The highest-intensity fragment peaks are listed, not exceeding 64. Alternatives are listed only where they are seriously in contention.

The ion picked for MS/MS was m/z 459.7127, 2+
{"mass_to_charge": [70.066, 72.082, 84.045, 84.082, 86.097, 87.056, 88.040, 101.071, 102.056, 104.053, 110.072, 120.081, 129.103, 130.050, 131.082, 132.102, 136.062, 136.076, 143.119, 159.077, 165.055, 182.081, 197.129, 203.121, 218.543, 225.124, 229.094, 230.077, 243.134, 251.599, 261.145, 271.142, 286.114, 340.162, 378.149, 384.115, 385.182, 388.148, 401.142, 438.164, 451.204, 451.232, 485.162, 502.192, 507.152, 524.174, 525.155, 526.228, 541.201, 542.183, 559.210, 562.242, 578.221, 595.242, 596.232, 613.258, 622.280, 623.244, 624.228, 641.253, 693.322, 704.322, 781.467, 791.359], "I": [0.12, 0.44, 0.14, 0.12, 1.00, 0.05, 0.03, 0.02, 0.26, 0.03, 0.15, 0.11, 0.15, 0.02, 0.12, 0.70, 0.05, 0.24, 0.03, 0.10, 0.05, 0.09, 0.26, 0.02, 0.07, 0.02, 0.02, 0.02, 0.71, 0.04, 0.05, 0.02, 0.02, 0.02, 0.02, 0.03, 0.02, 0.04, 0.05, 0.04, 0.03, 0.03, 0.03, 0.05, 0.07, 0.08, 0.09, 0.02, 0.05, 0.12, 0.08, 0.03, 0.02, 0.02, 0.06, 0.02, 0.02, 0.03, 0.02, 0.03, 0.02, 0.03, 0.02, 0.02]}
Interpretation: SADNNGVEL - 0.99
Modifications: none; Theoretical neutral mass: 917.4090 Da; Mass error: +2.0 ppm; Protein match: Neuron navigator 3 (NAV3, Q8IVL0); Residues: 2111-2119
Interpreted peaks:
132.10: y(1)+
261.15: y(2)+
159.08: b(2)+
388.15: b(4)+
502.19: b(5)+
559.21: b(6)+
243.13: y(2)-H2O+
485.16: b(5)-NH3+
541.20: b(6)-H2O+
542.18: b(6)-NH3+
641.25: b(7)-NH3+
131.08: a(2)+
451.20: parent-NH3++
229.09: internal NN
230.08: internal DN
271.14: internal NGV
286.11: internal NNG
385.18: internal NNGV
401.14: internal DNNG
72.08: imm V
84.05: imm E-H2O
86.10: imm L/I
87.06: imm N
88.04: imm D
102.06: imm E

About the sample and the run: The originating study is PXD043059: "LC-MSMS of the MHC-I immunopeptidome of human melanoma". The biological source of the sample is Homo sapiens. Take into account that no protease digestion was applied to these peptides. Run on orbitrap.